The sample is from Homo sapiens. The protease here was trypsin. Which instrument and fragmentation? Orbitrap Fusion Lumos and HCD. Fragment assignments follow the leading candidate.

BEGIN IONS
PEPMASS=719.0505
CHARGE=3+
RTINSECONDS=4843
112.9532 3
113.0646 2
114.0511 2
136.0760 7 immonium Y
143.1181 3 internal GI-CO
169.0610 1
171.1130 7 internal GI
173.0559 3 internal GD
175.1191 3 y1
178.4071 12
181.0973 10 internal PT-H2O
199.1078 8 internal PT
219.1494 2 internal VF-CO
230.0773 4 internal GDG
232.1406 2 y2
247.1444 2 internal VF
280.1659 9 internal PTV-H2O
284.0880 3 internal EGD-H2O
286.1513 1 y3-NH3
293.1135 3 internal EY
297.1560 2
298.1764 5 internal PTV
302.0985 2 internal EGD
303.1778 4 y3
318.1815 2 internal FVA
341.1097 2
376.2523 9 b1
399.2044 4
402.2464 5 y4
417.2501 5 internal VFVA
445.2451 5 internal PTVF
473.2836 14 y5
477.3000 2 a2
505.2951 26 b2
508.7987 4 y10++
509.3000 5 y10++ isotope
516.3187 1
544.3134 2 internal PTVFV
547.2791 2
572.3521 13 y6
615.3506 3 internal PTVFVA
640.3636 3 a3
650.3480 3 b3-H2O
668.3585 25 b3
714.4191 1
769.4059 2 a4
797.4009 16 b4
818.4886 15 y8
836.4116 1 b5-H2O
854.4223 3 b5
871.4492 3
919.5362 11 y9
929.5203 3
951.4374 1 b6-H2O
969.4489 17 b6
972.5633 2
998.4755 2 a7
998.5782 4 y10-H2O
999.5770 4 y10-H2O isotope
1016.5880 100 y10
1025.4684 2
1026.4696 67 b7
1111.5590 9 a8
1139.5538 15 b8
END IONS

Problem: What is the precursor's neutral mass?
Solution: 2154.130 Da. Working: subtract the proton mass 1.00728 from the m/z, then multiply by 3.

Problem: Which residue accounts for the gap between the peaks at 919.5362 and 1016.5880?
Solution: Subtraction gives 97.0518, which matches the residue mass of proline (P) (97.0528).

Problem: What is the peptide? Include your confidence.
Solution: (tmtpro)-AEYEGDGIPTVFVAVAGR
Chance of being right: 0.99

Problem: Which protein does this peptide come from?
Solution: Bifunctional phosphoribosylaminoimidazole carboxylase/phosphoribosylaminoimidazole succinocarboxamide synthetase (PAICS, P22234), residues 314 to 331.

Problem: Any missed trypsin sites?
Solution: Missed cleavages: none.

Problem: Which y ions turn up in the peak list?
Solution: y1, y2, y3, y4, y5, y6, y8, y9 and y10.

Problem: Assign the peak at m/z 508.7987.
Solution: Peak at m/z 508.7987, assigned y10++: the last 10 residues (PTVFVAVAGR), charge 2+.